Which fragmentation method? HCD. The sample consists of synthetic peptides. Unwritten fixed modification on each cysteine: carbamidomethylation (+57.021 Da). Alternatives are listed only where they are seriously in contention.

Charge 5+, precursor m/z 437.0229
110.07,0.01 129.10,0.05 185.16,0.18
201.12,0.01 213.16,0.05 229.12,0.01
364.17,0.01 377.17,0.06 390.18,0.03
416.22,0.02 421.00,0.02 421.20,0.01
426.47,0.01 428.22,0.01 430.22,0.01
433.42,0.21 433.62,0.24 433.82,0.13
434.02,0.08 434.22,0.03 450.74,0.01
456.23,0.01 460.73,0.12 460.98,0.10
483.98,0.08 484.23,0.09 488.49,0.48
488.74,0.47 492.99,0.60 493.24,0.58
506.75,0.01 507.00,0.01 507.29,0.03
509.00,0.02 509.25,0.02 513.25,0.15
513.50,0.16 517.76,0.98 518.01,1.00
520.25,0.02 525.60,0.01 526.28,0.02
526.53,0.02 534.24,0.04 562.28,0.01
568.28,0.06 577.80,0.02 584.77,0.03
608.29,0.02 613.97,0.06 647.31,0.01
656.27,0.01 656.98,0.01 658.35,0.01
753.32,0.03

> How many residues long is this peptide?
18 residues in total.

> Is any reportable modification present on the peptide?
Negative.

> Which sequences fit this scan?
#1 LVEHQRIHTGEKPYECGK (0.99)

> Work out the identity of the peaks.
110.07 imm(H), 129.10 y1-H2O+, 185.16 a2+, 213.16 b2+, 364.17 y3+, 377.17 y6++, 390.18 y10+++, 433.42 precursor-H2O^5, 433.62 precursor-NH3^5, 433.82 precursor-NH3^5 iso1, 434.02 precursor-NH3^5 iso2, 434.22 precursor-NH3^5 iso3, 507.29 b8++, 525.60 y13+++, 534.24 y9++, 568.28 y14+++, 584.77 y10++, 613.97 y15+++, 656.27 y5+, 656.98 y16+++, 753.32 y6+

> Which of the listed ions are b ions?
b2 and b8.

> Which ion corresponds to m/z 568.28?
Peak m/z 568.28 -> y14+++: the last 14 residues (QRIHTGEKPYECGK), charge 3+.

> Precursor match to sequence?
Calculated m/z 437.0232 implies an error of -0.7 ppm.

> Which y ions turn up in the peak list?
y3, y5, y6, y9, y10, y13, y14, y15 and y16.